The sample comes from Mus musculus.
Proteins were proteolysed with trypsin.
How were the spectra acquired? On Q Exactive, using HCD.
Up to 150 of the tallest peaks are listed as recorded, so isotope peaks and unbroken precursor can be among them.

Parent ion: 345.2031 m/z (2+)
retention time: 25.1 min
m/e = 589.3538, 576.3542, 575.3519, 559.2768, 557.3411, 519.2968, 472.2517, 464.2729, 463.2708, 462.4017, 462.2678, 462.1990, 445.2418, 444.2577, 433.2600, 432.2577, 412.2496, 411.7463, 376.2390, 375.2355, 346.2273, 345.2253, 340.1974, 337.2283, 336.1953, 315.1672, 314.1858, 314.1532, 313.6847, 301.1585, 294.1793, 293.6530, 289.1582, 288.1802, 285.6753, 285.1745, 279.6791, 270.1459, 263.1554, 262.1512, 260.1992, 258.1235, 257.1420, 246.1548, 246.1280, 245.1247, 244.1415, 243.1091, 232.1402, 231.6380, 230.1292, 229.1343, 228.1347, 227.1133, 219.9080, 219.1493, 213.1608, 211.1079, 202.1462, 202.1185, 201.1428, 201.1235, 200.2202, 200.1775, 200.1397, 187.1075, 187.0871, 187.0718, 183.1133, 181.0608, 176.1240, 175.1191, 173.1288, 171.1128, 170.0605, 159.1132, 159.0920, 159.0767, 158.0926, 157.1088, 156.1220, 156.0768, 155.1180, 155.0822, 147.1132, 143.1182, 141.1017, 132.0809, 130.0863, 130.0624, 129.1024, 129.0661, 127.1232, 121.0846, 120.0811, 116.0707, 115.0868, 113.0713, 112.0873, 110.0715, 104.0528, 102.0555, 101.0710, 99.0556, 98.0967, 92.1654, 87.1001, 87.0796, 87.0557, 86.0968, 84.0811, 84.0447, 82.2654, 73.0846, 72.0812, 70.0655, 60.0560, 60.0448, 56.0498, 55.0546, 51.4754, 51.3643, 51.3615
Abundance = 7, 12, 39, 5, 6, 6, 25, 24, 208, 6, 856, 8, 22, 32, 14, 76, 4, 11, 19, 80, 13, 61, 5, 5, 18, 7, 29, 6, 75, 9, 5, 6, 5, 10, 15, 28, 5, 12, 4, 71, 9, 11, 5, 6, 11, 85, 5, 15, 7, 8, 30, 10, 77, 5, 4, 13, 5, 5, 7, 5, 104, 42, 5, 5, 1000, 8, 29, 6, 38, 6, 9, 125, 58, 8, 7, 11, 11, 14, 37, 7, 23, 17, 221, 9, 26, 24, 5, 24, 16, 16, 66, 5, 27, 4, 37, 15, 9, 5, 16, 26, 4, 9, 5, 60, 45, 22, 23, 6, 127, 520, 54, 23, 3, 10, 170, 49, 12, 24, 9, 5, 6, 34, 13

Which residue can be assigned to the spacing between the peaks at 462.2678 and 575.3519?
Gap: 113.0841 | Match: leucine or isoleucine (L/I) | Residue mass: 113.0841

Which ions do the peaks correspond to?
175.1191: y1+, 375.2355: y3+, 462.2678: y4+, 231.6380: y4++, 575.3519: y5+, 288.1802: y5++, 228.1347: b3+, 315.1672: b4+, 157.1088: y1-H2O+, 158.0926: y1-NH3+, 444.2577: y4-H2O+, 445.2418: y4-NH3+, 557.3411: y5-H2O+, 87.0557: a2+, 200.1397: a3+, 336.1953: p-H2O++, 143.1182: internal-GI-CO, 159.1132: internal-SV-CO, 171.1128: internal-GI, 173.1288: internal-IS-CO, 183.1133: internal-IS-H2O, 187.1075: internal-SV, 201.1235: internal-IS, 60.0448: Imm-S, 72.0812: Imm-V, 86.0968: Imm-L/I, 112.0873: Imm-R-NH3, 73.0846: Imm-V 13C, 87.1001: Imm-L/I 13C, 176.1240: y1+ 13C, 376.2390: y3+ 13C, 463.2708: y4+ 13C, 464.2729: y4+ 13C2, 576.3542: y5+ 13C

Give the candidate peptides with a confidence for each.
1. GGISVTR | 90%